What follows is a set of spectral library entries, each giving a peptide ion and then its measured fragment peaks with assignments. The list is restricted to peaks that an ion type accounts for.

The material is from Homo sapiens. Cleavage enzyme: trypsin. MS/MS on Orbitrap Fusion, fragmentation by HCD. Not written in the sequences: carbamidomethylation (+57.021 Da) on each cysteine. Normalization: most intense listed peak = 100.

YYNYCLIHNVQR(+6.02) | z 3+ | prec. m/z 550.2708
136.076 100.0 Y immonium
659.368 45.0 y5
299.138 35.0 a2
772.451 33.8 y6
522.309 20.5 y4
1045.565 20.1 y8
885.535 20.0 y7
661.838 17.4 y10²⁺
523.294 13.7 y8²⁺
278.113 11.7 int. YN
250.119 10.7 int. YN-CO
604.818 9.1 y9²⁺
438.144 8.4 int. NYC
181.139 6.8 y1
330.187 6.4 y5²⁺
743.879 5.8 y11²⁺ 13C
743.375 5.7 y11²⁺
133.042 5.7 C(cam) immonium
327.135 5.1 b2
642.341 4.5 y5-NH3
437.187 4.1 int. YCL
309.198 4.0 y2
324.100 3.7 int. YC
408.267 3.5 y3
1208.618 3.5 y9
514.775 3.1 y8-NH3²⁺
441.178 2.8 b3
P(correct): 0.99

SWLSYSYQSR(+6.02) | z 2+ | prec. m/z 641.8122
896.421 100.0 y7
1009.507 77.9 y8
274.119 57.1 b2
246.123 47.6 a2
809.389 37.0 y6
646.321 32.2 y5
136.075 26.6 Y immonium
159.091 19.8 W immonium
559.292 12.8 y4
268.170 6.7 y2
P(correct): 0.99

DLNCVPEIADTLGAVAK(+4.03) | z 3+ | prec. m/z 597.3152
778.460 100.0 y8
849.495 87.4 y9
449.302 87.1 y5
201.123 83.8 a2
602.262 63.8 b5
227.102 63.3 int. PE
503.191 51.5 b4
663.434 46.1 y7
562.387 44.9 y6
374.149 30.1 int. NCV
526.250 28.8 int. PEIAD
1188.678 28.4 y12
275.081 28.2 int. NC
343.160 26.1 b3
229.118 24.8 b2
340.187 24.0 int. PEI
828.349 23.2 b7
962.589 23.2 y10
222.174 22.5 y2
199.107 20.6 int. PE-CO
831.488 19.4 y9-H2O
228.135 17.5 int. LN
321.244 17.3 y3
585.240 14.5 b5-NH3
574.269 14.4 a5
392.283 11.7 y4
585.839 10.7 y12-H2O²⁺
594.848 10.6 y12²⁺
760.449 10.3 y8-H2O
151.138 9.9 y1
944.582 9.5 y10-H2O
811.343 9.2 b7-NH3
1170.666 9.0 y12-H2O
P(correct): 0.99